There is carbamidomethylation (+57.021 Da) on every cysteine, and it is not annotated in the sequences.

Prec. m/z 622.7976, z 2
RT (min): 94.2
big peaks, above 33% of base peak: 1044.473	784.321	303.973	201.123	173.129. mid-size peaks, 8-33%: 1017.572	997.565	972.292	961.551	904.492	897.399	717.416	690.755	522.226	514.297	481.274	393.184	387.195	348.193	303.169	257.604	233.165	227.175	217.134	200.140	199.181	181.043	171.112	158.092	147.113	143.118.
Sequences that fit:
1. SIFIFDEMDK (prob. 95%)
2. SLFLFDEMDK (prob. 5%)
Mass alone cannot separate the I and L versions.
Chemical formula: C57H85N11O18S
Monoisotopic mass: 1243.5795 Da
Precursor error: +0.9 ppm
Neutral mass: 1243.581 Da
Fragment assignments (best match): 147.113 -> y1, 393.184 -> y3, 522.226 -> y4, 784.321 -> y6, 897.399 -> y7, 1044.473 -> y8, 201.123 -> b2, 348.193 -> b3, 173.129 -> a2

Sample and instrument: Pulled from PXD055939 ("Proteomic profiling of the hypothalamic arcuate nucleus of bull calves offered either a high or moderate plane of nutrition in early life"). Taxonomy: Bos taurus. Recorded for this sample: material: hypothalamic arcuate nucleus. The protein sample was treated with trypsin for digestion. Instrument used: Q Exactive HF. Fragmentation used: HCD.